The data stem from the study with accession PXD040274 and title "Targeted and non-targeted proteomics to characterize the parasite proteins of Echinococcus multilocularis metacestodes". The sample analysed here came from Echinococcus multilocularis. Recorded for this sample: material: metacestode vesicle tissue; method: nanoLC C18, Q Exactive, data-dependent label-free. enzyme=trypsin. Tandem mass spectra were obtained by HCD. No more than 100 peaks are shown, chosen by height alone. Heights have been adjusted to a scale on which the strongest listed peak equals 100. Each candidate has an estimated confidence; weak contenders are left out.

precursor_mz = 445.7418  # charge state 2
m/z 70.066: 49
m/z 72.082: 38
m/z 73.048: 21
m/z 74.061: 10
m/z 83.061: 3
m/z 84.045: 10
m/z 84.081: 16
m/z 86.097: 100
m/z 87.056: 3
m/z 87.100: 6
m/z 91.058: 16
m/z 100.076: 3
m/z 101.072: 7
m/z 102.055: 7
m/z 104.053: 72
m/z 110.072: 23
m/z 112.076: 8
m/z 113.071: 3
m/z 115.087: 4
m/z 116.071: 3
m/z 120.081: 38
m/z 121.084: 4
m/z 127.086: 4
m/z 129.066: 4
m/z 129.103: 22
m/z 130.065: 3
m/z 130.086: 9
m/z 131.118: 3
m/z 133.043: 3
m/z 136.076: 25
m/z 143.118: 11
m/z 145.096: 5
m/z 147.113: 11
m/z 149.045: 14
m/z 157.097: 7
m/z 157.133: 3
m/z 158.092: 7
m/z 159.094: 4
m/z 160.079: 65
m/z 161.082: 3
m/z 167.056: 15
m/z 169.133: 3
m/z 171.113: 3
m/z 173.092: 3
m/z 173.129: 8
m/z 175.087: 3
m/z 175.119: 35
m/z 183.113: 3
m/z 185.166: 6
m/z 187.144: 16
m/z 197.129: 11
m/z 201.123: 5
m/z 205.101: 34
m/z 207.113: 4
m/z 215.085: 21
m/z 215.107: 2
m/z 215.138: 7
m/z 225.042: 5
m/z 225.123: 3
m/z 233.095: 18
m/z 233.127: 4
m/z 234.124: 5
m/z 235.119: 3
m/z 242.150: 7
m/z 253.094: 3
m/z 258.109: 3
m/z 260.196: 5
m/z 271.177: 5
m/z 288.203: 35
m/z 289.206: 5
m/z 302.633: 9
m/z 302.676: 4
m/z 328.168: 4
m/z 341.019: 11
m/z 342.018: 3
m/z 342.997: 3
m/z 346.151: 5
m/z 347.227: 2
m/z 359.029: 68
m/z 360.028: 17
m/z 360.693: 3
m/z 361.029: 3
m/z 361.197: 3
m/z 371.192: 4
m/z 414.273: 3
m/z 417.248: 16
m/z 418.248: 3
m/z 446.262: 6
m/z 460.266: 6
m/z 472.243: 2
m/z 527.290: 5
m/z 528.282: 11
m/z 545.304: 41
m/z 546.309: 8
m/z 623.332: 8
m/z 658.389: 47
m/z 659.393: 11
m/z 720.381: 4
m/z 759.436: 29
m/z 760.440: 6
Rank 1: MTLQELR [99%]
Modified residues: none | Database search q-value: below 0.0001 | Protein: Methionine aminopeptidase 2 (EmuJ_000820900, A0A068YEH4)
Ion assignments:
74.061 → T immonium
84.045 → E-H2O immonium
86.097 → L/I immonium
87.100 → L/I immonium iso1
101.072 → Q immonium
102.055 → E immonium
104.053 → M immonium
158.092 → y1-NH3
175.119 → y1
205.101 → a2
215.085 → b2-H2O
233.095 → b2
271.177 → y2-NH3
288.203 → y2
289.206 → y2 iso1
328.168 → b3-H2O
371.192 → int(LQE)
417.248 → y3
418.248 → y3 iso1
472.243 → int(TLQE)
527.290 → y4-H2O
528.282 → y4-NH3
545.304 → y4
546.309 → y4 iso1
658.389 → y5
659.393 → y5 iso1
759.436 → y6
760.440 → y6 iso1